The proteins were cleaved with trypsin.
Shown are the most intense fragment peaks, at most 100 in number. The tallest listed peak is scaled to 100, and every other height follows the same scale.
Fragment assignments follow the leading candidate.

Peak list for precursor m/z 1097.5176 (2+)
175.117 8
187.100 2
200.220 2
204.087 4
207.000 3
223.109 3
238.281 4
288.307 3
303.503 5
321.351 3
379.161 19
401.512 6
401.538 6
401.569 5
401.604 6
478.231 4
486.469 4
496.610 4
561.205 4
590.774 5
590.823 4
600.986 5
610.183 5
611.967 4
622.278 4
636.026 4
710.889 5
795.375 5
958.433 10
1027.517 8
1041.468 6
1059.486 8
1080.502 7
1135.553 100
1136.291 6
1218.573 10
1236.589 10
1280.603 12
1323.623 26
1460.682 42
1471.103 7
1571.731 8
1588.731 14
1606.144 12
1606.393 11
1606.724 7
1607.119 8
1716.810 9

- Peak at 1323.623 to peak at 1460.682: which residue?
  The residue mass of histidine (H) is 137.059, which matches the gap of 137.059.

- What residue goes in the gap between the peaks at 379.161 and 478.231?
  Gap: 99.070 | Match: valine (V) | Residue mass: 99.068

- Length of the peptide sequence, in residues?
  19 residues in total.

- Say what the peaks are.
  175.117 (y1 +R), 795.375 (y6), 1135.553 (y10), 1236.589 (y11 +T), 1323.623 (y12 +S), 1460.682 (y13 +H), 1588.731 (y14 +Q), 1716.810 (y15 +Q), 379.161 (b3 +SYQ), 478.231 (b4 +V), 958.433 (b8), 1059.486 (b9 +T), 1218.573 (y11-H2O), 1571.731 (y14-NH3), 1041.468 (b9-H2O), 223.109 (a2)

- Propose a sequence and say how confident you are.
  SYQVQQHSTPGSVNSYQQR (0.99)

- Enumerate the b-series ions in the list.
  b3, b4, b8 and b9.